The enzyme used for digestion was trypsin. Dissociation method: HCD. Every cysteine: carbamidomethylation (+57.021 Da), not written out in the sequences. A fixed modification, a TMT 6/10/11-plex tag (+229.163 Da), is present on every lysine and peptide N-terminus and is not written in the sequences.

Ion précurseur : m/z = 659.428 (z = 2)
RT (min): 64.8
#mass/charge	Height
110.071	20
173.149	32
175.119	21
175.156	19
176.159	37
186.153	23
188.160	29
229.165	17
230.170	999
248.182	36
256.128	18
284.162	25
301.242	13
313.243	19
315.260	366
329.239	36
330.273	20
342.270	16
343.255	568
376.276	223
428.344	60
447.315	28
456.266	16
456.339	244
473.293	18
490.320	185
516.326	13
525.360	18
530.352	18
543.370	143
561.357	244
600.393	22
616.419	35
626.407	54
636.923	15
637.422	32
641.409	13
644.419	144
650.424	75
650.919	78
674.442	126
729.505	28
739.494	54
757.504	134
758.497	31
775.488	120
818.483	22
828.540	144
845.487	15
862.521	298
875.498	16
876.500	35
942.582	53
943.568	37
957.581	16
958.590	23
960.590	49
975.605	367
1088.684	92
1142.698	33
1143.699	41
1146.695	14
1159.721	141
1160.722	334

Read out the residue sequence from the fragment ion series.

From precursor m/z 659.428 and charge 2+, the neutral mass comes to 1316.841 Da.

y ladder, starting at 19.018 for water plus a proton, read from the C-terminus:
y1 376.276: +357.258 = K(+229.16)
y2 490.320: +114.044 = N
y3 561.357: +71.037 = A
y4 674.442: +113.085 = L/I
y5 775.488: +101.046 = T
y6 862.521: +87.033 = S
y7 975.605: +113.084 = L/I
From the last y ion up to MH+: 342.24 = L/I with the terminal +229.16

We read the b series from the N-terminus, starting from a proton (1.007):
b1 343.255: +342.248 = L/I with the terminal +229.16
b2 456.339: +113.084 = L/I
b3 543.370: +87.031 = S
b4 644.419: +101.049 = T
b5 757.504: +113.085 = L/I
b6 828.540: +71.036 = A
b7 942.582: +114.042 = N
Final b -> MH+ less water: 357.26 = K(+229.16)

The assignment is IISTLANK, and calculation gives its mass as 1316.843 Da. The ladders do not distinguish L from I.

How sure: near certain
Matched peaks:
whole tag 230.170
b1 343.255
y7 975.605
a1 315.260
y6 862.521
b2 456.339
y3 561.357
y1 376.276
y2 490.320
b6 828.540
b4 644.419
b3 543.370
b5 757.504
y4 674.442
y5 775.488
parent-NH3²⁺ 650.919
parent-H2O²⁺ 650.424
a2 428.344
b4-H2O 626.407
b5-H2O 739.494
b7 942.582
a4 616.419
a5 729.505
b3-H2O 525.360
y2-NH3 473.293
y6-NH3 845.487